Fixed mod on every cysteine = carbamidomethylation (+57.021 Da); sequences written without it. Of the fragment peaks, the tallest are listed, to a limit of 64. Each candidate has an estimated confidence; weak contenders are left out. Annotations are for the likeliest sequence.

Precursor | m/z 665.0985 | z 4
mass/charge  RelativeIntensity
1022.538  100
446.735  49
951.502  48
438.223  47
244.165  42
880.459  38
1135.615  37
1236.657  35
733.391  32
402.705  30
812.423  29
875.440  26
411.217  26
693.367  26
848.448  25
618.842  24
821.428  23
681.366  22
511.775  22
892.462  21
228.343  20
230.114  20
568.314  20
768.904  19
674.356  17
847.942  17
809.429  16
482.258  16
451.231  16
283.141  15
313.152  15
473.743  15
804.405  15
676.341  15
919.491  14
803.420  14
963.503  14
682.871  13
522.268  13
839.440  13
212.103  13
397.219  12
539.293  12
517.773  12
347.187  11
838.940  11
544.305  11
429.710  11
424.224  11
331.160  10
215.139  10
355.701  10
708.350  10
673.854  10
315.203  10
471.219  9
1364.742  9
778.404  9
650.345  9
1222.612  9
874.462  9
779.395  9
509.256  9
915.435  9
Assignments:
  212.103 TQ-H2O internal
  215.139 a2
  230.114 TQ internal
  244.165 y2
  313.152 TQT-H2O internal
  315.203 y3
  331.160 TQT internal
  347.187 b6++
  402.705 b7-NH3++
  411.217 b7++
  438.223 b8-NH3++
  446.735 b8++
  451.231 b4
  473.743 b9-NH3++
  482.258 b9++
  509.256 b10-NH3++
  511.775 y11++
  517.773 b10++
  522.268 b5
  544.305 y6
  568.314 y12++
  618.842 y13++
  673.854 y14-H2O++
  674.356 y14-NH3++
  676.341 b6-NH3
  681.366 y7
  682.871 y14++
  693.367 b6
  733.391 y15++
  768.904 y16++
  803.420 b7-H2O
  804.405 b7-NH3
  809.429 y8
  812.423 y17++
  821.428 b7
  838.940 y18-H2O++
  839.440 y18-NH3++
  847.942 y18++
  848.448 y18++ M+1
  874.462 b8-H2O
  875.440 b8-NH3
  880.459 y9
  892.462 b8
  951.502 y10
  963.503 b9
  1022.538 y11
  1135.615 y12
  1236.657 y13
  1364.742 y14
Matches:
1. LEHAAK(+43.01)QAAASATQTIAAAQHAASAPK (confidence 90%)
Monoisotopic mass: 2656.3681 Da
Precursor error: -1.2 ppm
Backbone bonds with an ion: 20 of 26
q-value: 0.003
Species: Mus musculus
Stretches of unproven order: L1-A4, A22-S24, P26-K27

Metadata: The sample is from Mus musculus. The study checks by N-glycoproteomics whether knocking out Fut8, the enzyme that adds core fucose, removes core fucosylation from mouse platelet proteins. Platelet lysates from healthy wild-type mice (n = 3) and Fut8 knockout mice (n = 3) were compared. Sample details: material: platelet lysate; extract: HILIC glycopeptide enrichment of tryptic peptides. Digested with trypsin. MS instrument: Orbitrap Exploris 480 | fragmentation: HCD.